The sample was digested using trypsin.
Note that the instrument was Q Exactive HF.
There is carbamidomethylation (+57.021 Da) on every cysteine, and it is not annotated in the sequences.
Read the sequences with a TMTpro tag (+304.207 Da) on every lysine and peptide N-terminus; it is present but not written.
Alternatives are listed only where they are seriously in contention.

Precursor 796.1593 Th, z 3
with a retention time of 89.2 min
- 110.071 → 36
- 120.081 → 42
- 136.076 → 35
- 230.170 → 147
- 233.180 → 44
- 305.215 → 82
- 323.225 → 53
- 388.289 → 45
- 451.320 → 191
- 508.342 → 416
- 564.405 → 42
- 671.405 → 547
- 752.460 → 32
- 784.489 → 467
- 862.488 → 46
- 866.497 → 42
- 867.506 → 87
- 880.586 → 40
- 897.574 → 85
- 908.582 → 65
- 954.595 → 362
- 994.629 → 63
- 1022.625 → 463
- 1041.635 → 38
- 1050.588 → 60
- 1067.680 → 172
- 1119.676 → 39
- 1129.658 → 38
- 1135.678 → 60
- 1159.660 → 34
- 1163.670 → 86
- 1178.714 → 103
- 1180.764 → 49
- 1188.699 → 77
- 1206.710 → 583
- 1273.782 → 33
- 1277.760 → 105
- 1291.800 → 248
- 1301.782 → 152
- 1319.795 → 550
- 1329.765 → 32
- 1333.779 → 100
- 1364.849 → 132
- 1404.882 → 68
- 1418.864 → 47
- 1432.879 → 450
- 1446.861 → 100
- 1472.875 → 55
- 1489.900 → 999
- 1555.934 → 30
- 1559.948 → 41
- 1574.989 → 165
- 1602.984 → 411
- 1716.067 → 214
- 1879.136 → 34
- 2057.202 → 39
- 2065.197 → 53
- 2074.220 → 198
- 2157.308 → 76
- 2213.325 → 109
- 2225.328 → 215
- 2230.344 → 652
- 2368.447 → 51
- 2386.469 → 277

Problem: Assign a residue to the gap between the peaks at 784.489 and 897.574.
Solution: Between the peaks lies a gap of 113.085, matching leucine or isoleucine (L/I), for which the residue mass is 113.084.

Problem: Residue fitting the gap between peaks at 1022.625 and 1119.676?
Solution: The peaks are 97.051 apart, matching proline (P) with residue mass 97.053.

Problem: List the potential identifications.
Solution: GNKNPSLLGILYGK
Assignment confidence: very high, 99%
Other possibilities: none in contention

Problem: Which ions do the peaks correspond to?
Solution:
y1	451.320
y2	508.342
y3	671.405
y4	784.489
y5	897.574
y6	954.595
y7	1067.680
y8	1180.764
y10	1364.849
b3	908.582
b4	1022.625
b5	1119.676
b6	1206.710
b7	1319.795
b8	1432.879
b9	1489.900
b10	1602.984
b11	1716.067
b12	1879.136
b6-H2O	1188.699
b7-H2O	1301.782
b9-NH3	1472.875
a3	880.586
a4	994.629
a6	1178.714
a7	1291.800
a8	1404.882
a10	1574.989
precursor	2386.469
immonium Y	136.076
cleaved tag	305.215

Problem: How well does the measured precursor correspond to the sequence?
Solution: Calculated m/z 796.1595 implies an error of -0.2 ppm.

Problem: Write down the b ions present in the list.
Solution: b3, b4, b5, b6, b7, b8, b9, b10, b11 and b12.